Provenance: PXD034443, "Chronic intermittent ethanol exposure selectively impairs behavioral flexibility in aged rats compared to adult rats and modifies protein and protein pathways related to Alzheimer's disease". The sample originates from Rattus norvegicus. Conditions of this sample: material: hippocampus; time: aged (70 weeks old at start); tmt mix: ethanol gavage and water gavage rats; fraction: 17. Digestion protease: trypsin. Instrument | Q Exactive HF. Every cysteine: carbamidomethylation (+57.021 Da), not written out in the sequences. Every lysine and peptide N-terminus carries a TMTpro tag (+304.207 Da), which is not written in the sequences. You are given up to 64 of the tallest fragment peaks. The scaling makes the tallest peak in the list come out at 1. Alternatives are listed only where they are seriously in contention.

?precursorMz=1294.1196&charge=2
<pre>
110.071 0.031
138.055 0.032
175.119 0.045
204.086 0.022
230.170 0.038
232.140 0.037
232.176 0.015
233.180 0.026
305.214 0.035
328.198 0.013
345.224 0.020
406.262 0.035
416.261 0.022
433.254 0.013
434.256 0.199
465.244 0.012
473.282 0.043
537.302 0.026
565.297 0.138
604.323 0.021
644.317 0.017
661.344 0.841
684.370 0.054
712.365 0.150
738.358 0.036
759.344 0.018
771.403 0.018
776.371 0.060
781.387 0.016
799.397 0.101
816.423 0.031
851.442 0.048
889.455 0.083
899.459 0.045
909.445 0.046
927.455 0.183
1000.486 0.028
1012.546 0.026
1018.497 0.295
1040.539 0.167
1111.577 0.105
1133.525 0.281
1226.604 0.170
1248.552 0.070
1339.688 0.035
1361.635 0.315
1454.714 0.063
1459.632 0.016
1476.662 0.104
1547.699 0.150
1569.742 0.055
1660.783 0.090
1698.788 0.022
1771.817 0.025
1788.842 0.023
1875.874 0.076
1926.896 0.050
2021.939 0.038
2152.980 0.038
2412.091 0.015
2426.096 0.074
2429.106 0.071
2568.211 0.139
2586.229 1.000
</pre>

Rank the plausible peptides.
* EMFSQLADLDDELDGMGAIGR - 0.99

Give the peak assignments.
{"y_7": 661.344, "y_13": 1361.635, "y_10": 1018.497, "y_11": 1133.525, "b_1": 434.256, "b_5": 927.455, "b_8": 1226.604, "b_6": 1040.539, "y_15": 1547.699, "b_3": 712.365, "b_2": 565.297, "b_7": 1111.577, "y_14": 1476.662, "b_4": 799.397, "y_16": 1660.783, "y_9": 889.455, "y_18": 1875.874, "y_12": 1248.552, "b_10": 1454.714, "y_8": 776.371, "b_11": 1569.742, "a_3": 684.370, "b_14": 1926.896, "b_5-H2O": 909.445, "a_5": 899.459, "y_1": 175.119, "y_5": 473.282, "y_2": 232.140, "a_1": 406.262, "whole tag": 305.214, "b_9": 1339.688, "y_10-H2O": 1000.486, "a_2": 537.302, "a_6": 1012.546, "y_17-NH3": 1771.817, "y_17": 1788.842, "b_12": 1698.788, "y_4": 416.261, "y_6": 604.323, "y_3": 345.224, "a_4": 771.403, "y_8-NH3": 759.344, "y_7-NH3": 644.317, "b_4-H2O": 781.387, "y_14-NH3": 1459.632, "y_3-NH3": 328.198}

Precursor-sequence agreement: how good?
Error -0.8 ppm vs. calculated m/z 1294.1206.

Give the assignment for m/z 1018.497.
Peak at m/z 1018.497, assigned y_10: the last 10 residues (ELDGMGAIGR), charge 1+.

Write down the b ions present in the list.
b1, b2, b3, b4, b5, b6, b7, b8, b9, b10, b11, b12 and b14.